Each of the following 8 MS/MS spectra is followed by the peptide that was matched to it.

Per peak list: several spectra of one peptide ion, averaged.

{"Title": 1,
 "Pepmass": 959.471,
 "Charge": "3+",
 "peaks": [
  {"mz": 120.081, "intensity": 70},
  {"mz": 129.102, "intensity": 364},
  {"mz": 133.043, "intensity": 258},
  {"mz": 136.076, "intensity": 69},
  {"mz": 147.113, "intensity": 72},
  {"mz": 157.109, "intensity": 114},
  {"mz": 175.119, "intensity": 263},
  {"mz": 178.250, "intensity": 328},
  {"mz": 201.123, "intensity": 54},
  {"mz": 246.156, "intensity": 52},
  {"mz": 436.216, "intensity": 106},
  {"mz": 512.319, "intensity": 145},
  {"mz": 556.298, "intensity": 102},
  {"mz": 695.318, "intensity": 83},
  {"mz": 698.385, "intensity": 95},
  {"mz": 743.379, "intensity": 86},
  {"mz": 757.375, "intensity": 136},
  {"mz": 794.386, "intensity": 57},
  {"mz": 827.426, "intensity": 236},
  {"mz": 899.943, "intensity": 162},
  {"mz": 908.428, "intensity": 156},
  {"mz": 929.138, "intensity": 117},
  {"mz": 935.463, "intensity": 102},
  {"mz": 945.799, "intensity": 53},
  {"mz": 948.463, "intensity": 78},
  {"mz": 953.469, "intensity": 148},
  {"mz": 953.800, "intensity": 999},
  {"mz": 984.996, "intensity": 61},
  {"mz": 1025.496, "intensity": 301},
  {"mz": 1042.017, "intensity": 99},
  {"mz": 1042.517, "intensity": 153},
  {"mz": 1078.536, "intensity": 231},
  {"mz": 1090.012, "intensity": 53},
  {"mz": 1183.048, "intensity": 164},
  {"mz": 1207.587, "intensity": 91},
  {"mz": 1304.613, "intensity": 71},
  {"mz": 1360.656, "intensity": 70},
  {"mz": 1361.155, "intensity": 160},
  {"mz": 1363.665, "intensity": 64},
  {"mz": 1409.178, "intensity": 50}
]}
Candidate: RLLEGEEQRLC(cam)EGVEAVNVC(cam)VSSSR
Estimated probability: 0.99
Other candidates: none in contention
Peak annotations: 133.04 (C(cam) immonium) | 157.11 (y1-18) | 175.12 (y1) | 436.22 (y4) | 512.32 (b4) | 556.30 (b9^2+) | 695.32 (y6) | 698.39 (b6) | 757.38 (b12^2+) | 794.39 (y7) | 827.43 (b7) | 899.94 (b15^2+) | 908.43 (y8) | 935.46 (b16^2+) | 953.47 (precursor-18^3+) | 953.80 (precursor-17^3+) | 985.00 (b17^2+) | 1025.50 (y18^2+) | 1042.02 (b18^2+) | 1042.52 (b18^2+ 13C) | 1078.54 (y10) | 1090.01 (y19^2+) | 1183.05 (y21^2+) | 1207.59 (y11) | 1360.66 (y24^2+) | 1361.16 (y24^2+ 13C) | 1363.67 (y13)

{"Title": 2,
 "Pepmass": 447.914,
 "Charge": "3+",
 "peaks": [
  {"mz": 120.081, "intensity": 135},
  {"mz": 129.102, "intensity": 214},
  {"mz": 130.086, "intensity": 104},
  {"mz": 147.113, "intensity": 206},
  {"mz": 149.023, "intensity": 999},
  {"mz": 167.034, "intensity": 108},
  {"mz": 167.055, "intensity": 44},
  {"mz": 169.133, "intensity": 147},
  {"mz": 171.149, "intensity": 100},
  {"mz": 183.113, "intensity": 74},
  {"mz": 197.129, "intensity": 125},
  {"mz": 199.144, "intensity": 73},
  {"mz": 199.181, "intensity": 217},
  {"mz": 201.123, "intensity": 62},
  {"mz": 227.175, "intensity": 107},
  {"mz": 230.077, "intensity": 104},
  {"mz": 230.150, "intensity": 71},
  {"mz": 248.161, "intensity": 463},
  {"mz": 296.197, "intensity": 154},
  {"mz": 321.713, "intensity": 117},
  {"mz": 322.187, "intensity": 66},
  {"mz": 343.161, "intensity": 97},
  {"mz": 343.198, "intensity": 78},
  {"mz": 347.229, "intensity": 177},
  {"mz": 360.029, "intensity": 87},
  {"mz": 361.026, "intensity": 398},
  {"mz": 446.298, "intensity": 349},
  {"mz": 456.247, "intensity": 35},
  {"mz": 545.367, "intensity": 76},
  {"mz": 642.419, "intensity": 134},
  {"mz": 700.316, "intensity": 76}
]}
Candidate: LLNDEDPVVVTK
Estimated probability: 0.99
Other candidates: none in contention
Peak annotations: 129.10 (y1-18) | 130.09 (y1-17) | 147.11 (y1) | 169.13 (int(PV-28)) | 171.15 (int(VV-28)) | 183.11 (int(VT-18)) | 197.13 (int(PV)) | 199.14 (int(VV)) | 199.18 (a2) | 201.12 (int(VT)) | 227.18 (b2) | 230.08 (int(ND)) | 230.15 (y2-18) | 248.16 (y2) | 296.20 (int(PVV)) | 321.71 (y6^2+) | 343.16 (int(LND)) | 347.23 (y3) | 446.30 (y4) | 456.25 (b4) | 545.37 (y5) | 642.42 (y6) | 700.32 (b6)

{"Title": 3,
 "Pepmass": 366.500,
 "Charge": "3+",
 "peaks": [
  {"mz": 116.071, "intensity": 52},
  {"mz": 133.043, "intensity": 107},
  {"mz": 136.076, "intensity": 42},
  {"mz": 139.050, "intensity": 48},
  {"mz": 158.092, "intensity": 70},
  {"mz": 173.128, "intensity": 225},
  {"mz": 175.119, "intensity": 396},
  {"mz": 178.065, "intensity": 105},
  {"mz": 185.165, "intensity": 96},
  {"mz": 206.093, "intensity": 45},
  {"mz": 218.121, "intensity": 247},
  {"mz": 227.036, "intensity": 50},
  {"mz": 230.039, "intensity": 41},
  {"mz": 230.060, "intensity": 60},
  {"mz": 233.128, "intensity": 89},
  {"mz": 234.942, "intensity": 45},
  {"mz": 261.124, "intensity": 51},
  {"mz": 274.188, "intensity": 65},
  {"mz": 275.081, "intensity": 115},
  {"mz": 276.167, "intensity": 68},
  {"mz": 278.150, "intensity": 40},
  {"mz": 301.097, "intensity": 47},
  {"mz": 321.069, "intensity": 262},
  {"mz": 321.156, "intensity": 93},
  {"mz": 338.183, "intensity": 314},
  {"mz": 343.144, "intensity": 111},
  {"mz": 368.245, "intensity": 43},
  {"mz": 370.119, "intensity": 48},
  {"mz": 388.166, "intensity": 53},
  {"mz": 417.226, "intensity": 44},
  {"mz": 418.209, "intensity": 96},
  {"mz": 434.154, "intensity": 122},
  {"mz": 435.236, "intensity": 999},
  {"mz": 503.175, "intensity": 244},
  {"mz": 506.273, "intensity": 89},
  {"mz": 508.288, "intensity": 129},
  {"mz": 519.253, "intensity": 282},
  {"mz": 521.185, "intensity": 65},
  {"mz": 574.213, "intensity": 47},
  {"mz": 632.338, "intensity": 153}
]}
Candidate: C(cam)C(cam)ISAAPYR
Estimated probability: 0.99
Other candidates: none in contention
Peak annotations: 133.04 (a1) | 136.08 (Y immonium) | 158.09 (y1-17) | 175.12 (y1) | 218.12 (y3^2+) | 233.13 (int(PY-28)) | 261.12 (int(PY)) | 321.07 (b2) | 321.16 (y2-17) | 338.18 (y2) | 417.23 (y3-18) | 418.21 (y3-17) | 434.15 (b3) | 435.24 (y3) | 503.18 (b4-18) | 506.27 (y4) | 521.19 (b4) | 574.21 (b5-18)

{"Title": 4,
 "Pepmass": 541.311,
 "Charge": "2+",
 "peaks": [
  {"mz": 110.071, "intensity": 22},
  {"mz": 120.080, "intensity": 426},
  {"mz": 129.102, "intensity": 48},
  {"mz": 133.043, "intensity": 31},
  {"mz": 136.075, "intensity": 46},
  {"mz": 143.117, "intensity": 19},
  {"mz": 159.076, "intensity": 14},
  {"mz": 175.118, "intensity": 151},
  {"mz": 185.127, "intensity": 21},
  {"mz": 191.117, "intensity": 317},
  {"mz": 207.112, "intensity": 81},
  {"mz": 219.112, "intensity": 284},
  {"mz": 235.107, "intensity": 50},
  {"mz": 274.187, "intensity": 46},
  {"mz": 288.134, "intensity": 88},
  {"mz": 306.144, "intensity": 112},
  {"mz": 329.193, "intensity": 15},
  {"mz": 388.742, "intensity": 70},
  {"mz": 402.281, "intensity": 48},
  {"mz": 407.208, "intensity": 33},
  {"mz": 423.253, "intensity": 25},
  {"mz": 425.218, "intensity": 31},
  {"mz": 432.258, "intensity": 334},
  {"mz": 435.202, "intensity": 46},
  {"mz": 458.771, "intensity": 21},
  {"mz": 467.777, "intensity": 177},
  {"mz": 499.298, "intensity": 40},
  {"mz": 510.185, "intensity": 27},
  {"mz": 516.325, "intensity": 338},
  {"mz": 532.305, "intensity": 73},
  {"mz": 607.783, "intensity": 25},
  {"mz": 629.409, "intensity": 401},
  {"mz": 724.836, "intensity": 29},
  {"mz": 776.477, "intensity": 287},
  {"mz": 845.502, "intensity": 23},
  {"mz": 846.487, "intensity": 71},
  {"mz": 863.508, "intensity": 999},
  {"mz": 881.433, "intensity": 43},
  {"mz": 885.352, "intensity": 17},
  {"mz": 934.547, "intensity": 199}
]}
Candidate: FASFINKVR
Estimated probability: 0.99
Other candidates: none in contention
Peak annotations: 120.08 (F immonium) | 159.08 (int(AS)) | 175.12 (y1) | 191.12 (a2) | 207.11 (int(SF-28)) | 219.11 (b2) | 235.11 (int(SF)) | 274.19 (y2) | 288.13 (b3-18) | 306.14 (b3) | 388.74 (y6^2+) | 402.28 (y3) | 423.25 (y7-18^2+) | 432.26 (y7^2+) | 435.20 (b4-18) | 458.77 (y8-18^2+) | 467.78 (y8^2+) | 499.30 (y4-17) | 516.33 (y4) | 532.31 (precursor-18^2+) | 629.41 (y5) | 776.48 (y6) | 845.50 (y7-18) | 846.49 (y7-17) | 863.51 (y7) | 934.55 (y8)

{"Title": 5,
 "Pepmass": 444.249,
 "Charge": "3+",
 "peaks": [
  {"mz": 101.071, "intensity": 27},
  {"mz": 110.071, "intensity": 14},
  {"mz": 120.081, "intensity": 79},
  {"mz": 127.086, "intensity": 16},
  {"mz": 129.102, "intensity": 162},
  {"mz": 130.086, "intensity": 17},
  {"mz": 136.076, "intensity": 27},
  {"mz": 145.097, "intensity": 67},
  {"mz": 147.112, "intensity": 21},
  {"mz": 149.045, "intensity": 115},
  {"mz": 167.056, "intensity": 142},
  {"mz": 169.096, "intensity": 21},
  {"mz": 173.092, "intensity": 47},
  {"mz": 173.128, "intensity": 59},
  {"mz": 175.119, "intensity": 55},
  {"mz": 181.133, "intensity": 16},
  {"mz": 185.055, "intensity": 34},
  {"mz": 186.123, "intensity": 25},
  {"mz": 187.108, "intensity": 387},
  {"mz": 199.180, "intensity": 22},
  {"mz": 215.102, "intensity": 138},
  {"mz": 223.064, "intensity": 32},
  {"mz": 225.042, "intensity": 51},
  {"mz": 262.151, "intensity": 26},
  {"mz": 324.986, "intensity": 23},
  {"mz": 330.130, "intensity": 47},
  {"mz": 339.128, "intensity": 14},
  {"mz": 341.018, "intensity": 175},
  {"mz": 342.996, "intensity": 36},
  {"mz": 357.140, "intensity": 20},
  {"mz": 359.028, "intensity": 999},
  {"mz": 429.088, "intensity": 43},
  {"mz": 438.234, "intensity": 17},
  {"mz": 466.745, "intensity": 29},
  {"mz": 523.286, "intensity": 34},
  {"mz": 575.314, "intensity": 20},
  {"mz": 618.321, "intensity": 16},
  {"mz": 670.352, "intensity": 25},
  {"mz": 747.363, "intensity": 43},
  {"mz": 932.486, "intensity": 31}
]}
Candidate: TAILGKENLESR
Estimated probability: 0.90
Other candidates: none in contention
Peak annotations: 145.10 (a2) | 173.09 (b2) | 175.12 (y1) | 262.15 (y2) | 438.23 (y7^2+) | 466.75 (y8^2+) | 523.29 (y9^2+) | 618.32 (y5) | 747.36 (y6) | 932.49 (y8)

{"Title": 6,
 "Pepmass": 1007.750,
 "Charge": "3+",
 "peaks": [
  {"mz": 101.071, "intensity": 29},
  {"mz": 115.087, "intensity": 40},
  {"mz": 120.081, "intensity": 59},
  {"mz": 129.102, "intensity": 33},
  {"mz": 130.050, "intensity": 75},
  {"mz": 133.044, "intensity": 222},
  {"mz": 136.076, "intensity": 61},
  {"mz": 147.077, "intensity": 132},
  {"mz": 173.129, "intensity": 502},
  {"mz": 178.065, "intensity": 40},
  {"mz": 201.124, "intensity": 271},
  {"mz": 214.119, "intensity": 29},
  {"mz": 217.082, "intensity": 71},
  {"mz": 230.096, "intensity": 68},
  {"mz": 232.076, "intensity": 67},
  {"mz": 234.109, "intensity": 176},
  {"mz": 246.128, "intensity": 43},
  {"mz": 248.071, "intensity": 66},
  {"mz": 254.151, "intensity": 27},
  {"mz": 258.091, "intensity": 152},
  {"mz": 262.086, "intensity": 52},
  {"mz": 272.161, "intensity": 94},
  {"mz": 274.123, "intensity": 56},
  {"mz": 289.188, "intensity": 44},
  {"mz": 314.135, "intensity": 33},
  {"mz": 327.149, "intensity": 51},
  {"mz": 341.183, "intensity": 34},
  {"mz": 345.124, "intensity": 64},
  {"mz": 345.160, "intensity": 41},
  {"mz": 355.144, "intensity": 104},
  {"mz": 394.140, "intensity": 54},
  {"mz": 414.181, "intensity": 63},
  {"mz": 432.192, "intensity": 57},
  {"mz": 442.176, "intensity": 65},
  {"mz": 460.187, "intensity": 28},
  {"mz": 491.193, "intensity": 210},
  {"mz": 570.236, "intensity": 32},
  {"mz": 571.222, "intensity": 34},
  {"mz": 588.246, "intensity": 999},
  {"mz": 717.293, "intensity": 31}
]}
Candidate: SLAC(cam)LC(cam)LYC(cam)HEYFKDC(cam)PSEPPC(cam)SQ
Estimated probability: 0.90
Other candidates: none in contention
Peak annotations: 101.07 (Q immonium) | 120.08 (F immonium) | 130.05 (y1-17) | 133.04 (C(cam) immonium) | 136.08 (Y immonium) | 147.08 (y1) | 173.13 (a2) | 201.12 (b2) | 217.08 (y2-17) | 230.10 (int(C(cam)P-28)) | 232.08 (int(AC(cam))) | 234.11 (y2) | 246.13 (int(C(cam)L-28)) | 248.07 (int(C(cam)S)) | 254.15 (b3-18) | 258.09 (int(C(cam)P)) | 272.16 (b3) | 274.12 (int(C(cam)L)) | 314.14 (int(PSE)) | 345.12 (int(C(cam)PS)) | 345.16 (int(LAC(cam))) | 355.14 (int(PPC(cam))) | 394.14 (y3) | 414.18 (b4-18) | 432.19 (b4) | 442.18 (int(PPC(cam)S)) | 491.19 (y4) | 570.24 (y5-18) | 571.22 (y5-17) | 588.25 (y5) | 717.29 (y6)

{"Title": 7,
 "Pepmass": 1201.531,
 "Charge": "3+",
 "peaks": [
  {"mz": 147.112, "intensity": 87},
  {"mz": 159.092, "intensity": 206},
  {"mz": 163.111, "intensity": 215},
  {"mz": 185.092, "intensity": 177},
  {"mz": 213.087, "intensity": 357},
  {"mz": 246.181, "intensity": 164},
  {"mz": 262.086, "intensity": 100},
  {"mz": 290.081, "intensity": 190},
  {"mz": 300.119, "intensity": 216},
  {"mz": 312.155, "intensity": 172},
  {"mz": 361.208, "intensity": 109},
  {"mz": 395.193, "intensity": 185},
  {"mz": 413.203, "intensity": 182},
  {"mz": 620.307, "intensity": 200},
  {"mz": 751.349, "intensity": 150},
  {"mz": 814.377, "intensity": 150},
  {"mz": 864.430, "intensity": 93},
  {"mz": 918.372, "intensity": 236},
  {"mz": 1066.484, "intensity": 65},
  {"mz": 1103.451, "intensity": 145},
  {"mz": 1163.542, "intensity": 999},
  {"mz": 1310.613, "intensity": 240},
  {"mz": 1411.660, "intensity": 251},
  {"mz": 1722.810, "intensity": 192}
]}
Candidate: C(cam)EPPGTTC(cam)TVSGWGTTTSPDVTFPSDLMC(cam)VDVK
Estimated probability: 0.90
Other candidates: none in contention
Peak annotations: 147.11 (y1) | 159.09 (W immonium) | 185.09 (int(SP)) | 213.09 (int(PD)) | 246.18 (y2) | 262.09 (a2) | 290.08 (b2) | 300.12 (int(SPD)) | 312.16 (int(PDV)) | 361.21 (y3) | 413.20 (int(PDVT)) | 620.31 (y5) | 751.35 (y6) | 864.43 (y7) | 1066.48 (y9) | 1103.45 (b10) | 1163.54 (y10) | 1310.61 (y11) | 1411.66 (y12) | 1722.81 (y15)

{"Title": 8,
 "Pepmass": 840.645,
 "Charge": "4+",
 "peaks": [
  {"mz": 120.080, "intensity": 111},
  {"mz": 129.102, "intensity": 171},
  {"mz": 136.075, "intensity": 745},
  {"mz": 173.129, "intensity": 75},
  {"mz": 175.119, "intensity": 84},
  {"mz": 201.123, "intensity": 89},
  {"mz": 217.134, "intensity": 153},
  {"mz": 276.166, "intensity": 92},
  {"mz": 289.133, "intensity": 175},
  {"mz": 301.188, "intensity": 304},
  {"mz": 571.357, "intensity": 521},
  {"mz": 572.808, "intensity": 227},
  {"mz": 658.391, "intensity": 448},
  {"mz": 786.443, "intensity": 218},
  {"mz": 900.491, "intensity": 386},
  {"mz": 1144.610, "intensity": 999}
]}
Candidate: C(cam)KPEDTAC(cam)M(ox)TTLVTVEAEYPFNQSPVVTR
Estimated probability: 0.90
Other candidates: none in contention
Peak annotations: 120.08 (F immonium) | 136.08 (Y immonium) | 173.13 (int(VT-28)) | 175.12 (y1) | 201.12 (int(VT)) | 276.17 (y2) | 289.13 (b2) | 571.36 (y5) | 572.81 (y10^2+) | 658.39 (y6) | 786.44 (y7) | 900.49 (y8) | 1144.61 (y10)

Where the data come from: The sample derives from Homo sapiens. Precursor fragmentation: HCD.